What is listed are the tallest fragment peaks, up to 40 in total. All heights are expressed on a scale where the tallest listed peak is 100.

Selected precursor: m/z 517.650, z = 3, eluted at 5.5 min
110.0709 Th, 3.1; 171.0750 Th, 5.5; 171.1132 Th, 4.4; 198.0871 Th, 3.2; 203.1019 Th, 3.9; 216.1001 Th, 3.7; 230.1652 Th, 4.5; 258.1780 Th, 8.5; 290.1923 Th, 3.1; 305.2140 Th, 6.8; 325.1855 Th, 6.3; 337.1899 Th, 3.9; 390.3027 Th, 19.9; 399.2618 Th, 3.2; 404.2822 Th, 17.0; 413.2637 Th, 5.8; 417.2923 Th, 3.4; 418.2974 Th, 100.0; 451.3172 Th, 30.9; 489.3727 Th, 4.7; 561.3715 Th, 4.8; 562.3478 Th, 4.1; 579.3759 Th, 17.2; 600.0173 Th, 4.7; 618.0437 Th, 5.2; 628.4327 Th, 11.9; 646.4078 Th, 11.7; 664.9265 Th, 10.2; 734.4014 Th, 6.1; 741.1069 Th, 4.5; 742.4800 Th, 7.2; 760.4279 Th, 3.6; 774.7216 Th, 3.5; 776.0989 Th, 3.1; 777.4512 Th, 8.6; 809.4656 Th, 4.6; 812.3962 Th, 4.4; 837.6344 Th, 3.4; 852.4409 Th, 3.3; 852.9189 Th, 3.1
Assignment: [+304.2071]-IPLNTEQK[+304.2071] (almost certain, 99%)
Modified residues: a TMTpro tag on the N-terminus and a TMTpro tag on K8
Molecular formula: C57[13C]14H121N13[15N]4O20
Calculated monoisotopic mass: 1549.9325 Da
Cleavages seen: 5 of 7
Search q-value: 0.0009
From protein: Nuclear pore complex protein Nup85 (NUP85, Q9BW27)
Observed mass: 1549.928 Da
Residues the ladder does not order: P2-L3, T5-E6
Fragment annotation:
- b1, 418.2974
- y1, 451.3172
- a1, 390.3027
- y2, 579.3759
- b3, 628.4327
- b4, 742.4800
- cleaved tag, 305.2140
- int. PLN, 325.1855
- y4, 809.4656
- y2-NH3, 562.3478
- y2 2+, 290.1923

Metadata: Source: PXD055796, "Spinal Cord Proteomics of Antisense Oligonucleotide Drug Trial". The sample originates from Homo sapiens. Recorded for this sample: run type: fraction series; material: spinal cord tissue; extract: high-pH reversed-phase peptide fraction; fraction: 06. Proteins were subjected to digestion with trypsin. Instrument = Orbitrap Astral; fragmentation = HCD.